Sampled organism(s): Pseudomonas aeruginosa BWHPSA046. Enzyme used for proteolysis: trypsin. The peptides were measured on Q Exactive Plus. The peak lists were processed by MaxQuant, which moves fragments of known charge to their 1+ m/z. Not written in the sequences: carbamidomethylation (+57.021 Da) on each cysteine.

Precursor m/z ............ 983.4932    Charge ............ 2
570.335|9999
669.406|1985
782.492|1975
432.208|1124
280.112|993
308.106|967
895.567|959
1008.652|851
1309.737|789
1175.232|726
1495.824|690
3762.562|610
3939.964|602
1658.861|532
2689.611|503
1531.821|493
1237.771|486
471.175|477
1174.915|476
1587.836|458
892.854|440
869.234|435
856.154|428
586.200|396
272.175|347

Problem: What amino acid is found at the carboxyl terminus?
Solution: R = arginine.

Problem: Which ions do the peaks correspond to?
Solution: 280.112 is a2 | 308.106 is b2 | 471.175 is b3 | 570.335 is y5 | 586.200 is b4 | 669.406 is y6 | 782.492 is y7 | 895.567 is y8 | 1008.652 is y9 | 1309.737 is y12 | 1495.824 is y14 | 1658.861 is y15

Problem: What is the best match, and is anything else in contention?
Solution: {"CFYDADGELLLVPQLGR": "99%"}